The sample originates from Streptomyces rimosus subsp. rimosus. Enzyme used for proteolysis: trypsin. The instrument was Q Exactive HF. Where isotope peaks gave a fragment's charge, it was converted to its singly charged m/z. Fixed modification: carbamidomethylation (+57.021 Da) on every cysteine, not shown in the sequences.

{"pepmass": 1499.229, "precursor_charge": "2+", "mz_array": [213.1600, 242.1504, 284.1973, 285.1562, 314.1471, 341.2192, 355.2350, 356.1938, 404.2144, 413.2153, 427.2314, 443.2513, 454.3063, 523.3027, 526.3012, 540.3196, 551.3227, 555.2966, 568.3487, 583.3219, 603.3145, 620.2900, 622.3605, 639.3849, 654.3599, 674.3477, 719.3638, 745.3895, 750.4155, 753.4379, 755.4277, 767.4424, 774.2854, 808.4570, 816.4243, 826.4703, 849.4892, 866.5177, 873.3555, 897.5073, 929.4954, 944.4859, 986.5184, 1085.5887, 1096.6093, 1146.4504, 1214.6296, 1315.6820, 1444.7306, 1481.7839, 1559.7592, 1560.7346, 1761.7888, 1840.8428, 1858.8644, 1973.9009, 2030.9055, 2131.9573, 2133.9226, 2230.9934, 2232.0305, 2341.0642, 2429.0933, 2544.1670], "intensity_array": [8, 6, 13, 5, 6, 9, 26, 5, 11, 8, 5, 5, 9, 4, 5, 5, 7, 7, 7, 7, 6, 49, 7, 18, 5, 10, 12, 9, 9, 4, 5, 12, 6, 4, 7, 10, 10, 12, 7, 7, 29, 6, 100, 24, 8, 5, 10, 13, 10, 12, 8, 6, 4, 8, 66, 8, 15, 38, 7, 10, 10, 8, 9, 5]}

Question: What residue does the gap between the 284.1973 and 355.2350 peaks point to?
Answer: The separation is 71.0377, consistent with alanine (A) at residue mass 71.0371.

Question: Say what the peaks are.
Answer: b2 (213.1600), int. VAA (242.1504), b3 (284.1973), int. AVN (285.1562), int. NAQ (314.1471), int. VAAV (341.2192), b4 (355.2350), int. AAVN (356.1938), y4 (404.2144), int. VNAQ (413.2153), b5 (454.3063), b6-NH3 (551.3227), b6 (568.3487), y6 (620.2900), b7-NH3 (622.3605), b7 (639.3849), y7 (719.3638), b8-NH3 (750.4155), b8 (767.4424), b9-NH3 (849.4892), b9 (866.5177), y9 (929.4954), y10 (986.5184), y11 (1085.5887), y12 (1214.6296), y13 (1315.6820), y14 (1444.7306), y15 (1559.7592), y17 (1761.7888), y18-H2O (1840.8428), y18 (1858.8644), y19 (1973.9009), y20 (2030.9055), y21 (2131.9573), y23-H2O (2341.0642), y25 (2544.1670)

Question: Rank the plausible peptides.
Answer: IVAAVNAQVTGDPSDDETEVGPLVSEDAAK, 0.99

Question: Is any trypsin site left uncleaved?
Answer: The peptide contains none.